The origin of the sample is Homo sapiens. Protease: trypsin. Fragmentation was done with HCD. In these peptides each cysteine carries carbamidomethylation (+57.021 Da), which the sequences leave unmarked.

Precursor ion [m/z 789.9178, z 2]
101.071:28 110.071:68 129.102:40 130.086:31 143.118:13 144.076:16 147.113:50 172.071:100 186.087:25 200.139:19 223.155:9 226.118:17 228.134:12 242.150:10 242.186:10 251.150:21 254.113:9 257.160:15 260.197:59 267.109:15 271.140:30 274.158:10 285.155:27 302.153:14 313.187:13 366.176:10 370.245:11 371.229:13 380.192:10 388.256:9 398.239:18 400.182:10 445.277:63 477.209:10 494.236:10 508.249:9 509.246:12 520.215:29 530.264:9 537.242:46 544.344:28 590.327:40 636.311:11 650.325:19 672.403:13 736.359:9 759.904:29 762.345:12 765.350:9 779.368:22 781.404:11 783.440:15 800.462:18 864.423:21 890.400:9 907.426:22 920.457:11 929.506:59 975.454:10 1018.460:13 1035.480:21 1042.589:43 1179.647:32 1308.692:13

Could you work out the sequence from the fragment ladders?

The precursor has m/z 789.9178 and charge 2+, which gives a neutral mass of 1577.821 Da.

For the y series, read from the C-terminus and start from water plus a proton (19.018):
y1 147.113: +128.095 = K
y2 260.197: +113.084 = L/I
y3 388.256: +128.059 = Q
y4 445.277: +57.021 = G
y5 544.344: +99.067 = V
y6 672.403: +128.059 = Q
y7 800.462: +128.059 = Q
y8 929.506: +129.044 = E
y9 1042.589: +113.083 = L/I
y10 1179.647: +137.058 = H
y11 1308.692: +129.045 = E
Beyond the last y ion, up to the whole peptide (MH+): 270.14 = a gap, perhaps N + R

Here is the b series, read from the N-terminus and starting from a proton (1.007):
b? 172.071: +171.064 = a gap, perhaps G + N
b? 271.140: +99.069 = V
b? 400.182: +129.042 = E
b? 537.242: +137.060 = H
b? 650.325: +113.083 = L/I
b? 779.368: +129.043 = E
b? 907.426: +128.058 = Q
b? 1035.480: +128.054 = Q

Partial sequence: {171.064}VEHLEQQVGQLK. L stands for leucine or isoleucine, which have the same mass.

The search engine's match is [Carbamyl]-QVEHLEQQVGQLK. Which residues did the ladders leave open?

[Carbamyl]-Q weighs 171.064, for the gap of 171.064.
Calculated mass 1577.816 Da; observed 1577.821 Da.

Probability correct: 99%
Assigned peaks: 172.071 b1; 110.071 Imm-H; 445.277 y4; 260.197 y2; 929.506 y8; 147.113 y1; 537.242 b4; 1042.589 y9; 590.327 y10^2; 129.102 y1-18; 1179.647 y10; 130.086 y1-17; 271.140 b2; 520.215 b4-17; 101.071 Imm-Q; 544.344 y5; 285.155 internal QVG; 186.087 internal GQ; 779.368 b6; 907.426 b7; 1035.480 b8; 251.150 internal HL; 650.325 b5; 200.139 internal QV-28; 398.239 internal VGQL; 800.462 y7; 144.076 a1; 267.109 internal EH; 783.440 y7-17; 672.403 y6; 1018.460 b8-17; 371.229 y3-17; 1308.692 y11; 228.134 internal QV; 762.345 b6-17; 509.246 b8-18^2; 781.404 precursor-17^2; 370.245 y3-18; 366.176 internal VEH; 400.182 b3; 380.192 internal EHL; 242.150 internal QL; 242.186 y2-18; 223.155 internal HL-28; 890.400 b7-17; 388.256 y3; 254.113 b2-17; 508.249 internal HLEQ